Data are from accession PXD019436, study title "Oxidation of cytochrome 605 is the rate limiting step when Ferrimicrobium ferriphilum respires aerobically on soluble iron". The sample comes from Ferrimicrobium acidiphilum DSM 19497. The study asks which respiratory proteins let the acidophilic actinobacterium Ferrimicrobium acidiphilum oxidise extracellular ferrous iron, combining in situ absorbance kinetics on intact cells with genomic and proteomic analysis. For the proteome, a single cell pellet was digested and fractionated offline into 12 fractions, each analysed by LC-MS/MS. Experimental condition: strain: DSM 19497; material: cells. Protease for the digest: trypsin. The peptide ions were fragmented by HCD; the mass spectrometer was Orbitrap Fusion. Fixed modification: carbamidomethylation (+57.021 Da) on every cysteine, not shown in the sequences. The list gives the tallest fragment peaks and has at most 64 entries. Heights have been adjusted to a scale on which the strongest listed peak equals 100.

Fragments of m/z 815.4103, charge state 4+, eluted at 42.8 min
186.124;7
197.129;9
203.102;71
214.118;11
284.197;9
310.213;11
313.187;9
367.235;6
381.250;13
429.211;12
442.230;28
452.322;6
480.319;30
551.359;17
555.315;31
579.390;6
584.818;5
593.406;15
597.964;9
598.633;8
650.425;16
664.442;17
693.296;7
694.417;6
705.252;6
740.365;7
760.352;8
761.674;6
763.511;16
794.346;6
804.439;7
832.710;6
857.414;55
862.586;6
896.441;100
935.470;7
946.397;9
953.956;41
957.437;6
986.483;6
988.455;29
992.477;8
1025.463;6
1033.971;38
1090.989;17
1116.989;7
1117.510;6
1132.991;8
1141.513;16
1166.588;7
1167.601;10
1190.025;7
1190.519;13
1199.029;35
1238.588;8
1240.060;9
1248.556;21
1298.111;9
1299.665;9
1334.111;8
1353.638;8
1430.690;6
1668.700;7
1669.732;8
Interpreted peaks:
760.352,y7
857.414,y8
429.211,y8(2+)
988.455,y9
1238.588,y11
1353.638,y12
896.441,y16(2+)
597.964,y16(3+)
953.956,y17(2+)
1033.971,y18(2+)
1090.989,y19(2+)
1141.513,y20(2+)
1199.029,y21(2+)
1248.556,y22(2+)
832.710,y22(3+)
1298.111,y23(2+)
992.477,y27(3+)
284.197,b3
381.250,b4
480.319,b5
593.406,b6
664.442,b7
763.511,b8
862.586,b9
1025.463,y18-17(2+)
1132.991,y20-17(2+)
1190.025,y21-18(2+)
1190.519,y21-17(2+)
1240.060,y22-17(2+)
1430.690,y26-18(2+)
452.322,a5
197.129,int. PV
310.213,int. IPV
367.235,int. GIPV
579.390,int. PVIAVV
Leading candidate: LGIPVIAVVDTNCDPELVDHIMPGNDDAIR, probability 0.99
Modifications: only the fixed ones; Monoisotopic mass: 3257.6060 Da; Precursor mass error: +1.9 ppm; Bond coverage: 17 of 29; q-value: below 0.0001; Protein match: Small ribosomal subunit protein uS2 (rpsB, A0A0D8FWS9); Protein's organism: Ferrimicrobium acidiphilum